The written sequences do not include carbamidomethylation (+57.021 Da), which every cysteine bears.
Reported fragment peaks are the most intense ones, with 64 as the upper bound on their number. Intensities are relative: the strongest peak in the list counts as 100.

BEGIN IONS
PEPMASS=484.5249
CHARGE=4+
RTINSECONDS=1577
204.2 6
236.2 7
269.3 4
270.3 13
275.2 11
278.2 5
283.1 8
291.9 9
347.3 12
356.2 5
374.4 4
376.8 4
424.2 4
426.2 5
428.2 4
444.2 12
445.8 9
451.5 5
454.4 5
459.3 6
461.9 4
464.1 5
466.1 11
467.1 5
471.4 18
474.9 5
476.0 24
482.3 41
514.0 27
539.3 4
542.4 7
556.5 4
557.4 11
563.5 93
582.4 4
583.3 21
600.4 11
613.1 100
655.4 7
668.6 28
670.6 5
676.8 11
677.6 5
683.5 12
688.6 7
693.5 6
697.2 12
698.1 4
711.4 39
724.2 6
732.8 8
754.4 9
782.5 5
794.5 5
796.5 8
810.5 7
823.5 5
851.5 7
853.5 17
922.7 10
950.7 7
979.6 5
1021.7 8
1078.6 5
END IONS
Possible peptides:
- RLPDTQVVVRNDAPVAGK (prob. 0.99)
Modifications: none
Precursor error: +0.4 ppm
Explained intensity: 56%
Cleavages seen: 11 of 17
Measured neutral mass: 1934.070 Da
Order not shown by the fragments: R1-L2, P3-D4, V9-D12, G17-K18
What each peak is:
  204.2 y2+
  236.2 y5++
  270.3 b2+
  275.2 y3+
  374.4 y4+
  471.4 y5+
  482.3 b4+
  514.0 y10++
  542.4 y6+
  563.5 y11++
  583.3 b5+
  613.1 y12++
  676.8 y13++
  683.5 a6+
  693.5 b6-H2O+
  711.4 b6+
  754.4 y8-NH3+
  782.5 a7+
  810.5 b7+

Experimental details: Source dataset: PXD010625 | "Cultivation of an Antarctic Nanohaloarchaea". Conditions of this sample: run type: fraction series; organism: Candidatus Nanohaloarchaeum antarcticus with Halorubrum lacusprofundi (enrichment co-culture); material: cells (whole cell protein extract); extract: SDS-PAGE gel slice, in-gel trypsin digest; fraction: gel slice above 315 kDa. Proteins were cut into peptides with trypsin. Acquired on Orbitrap Fusion Lumos. Expect fragment mass errors of up to 0.5 m/z.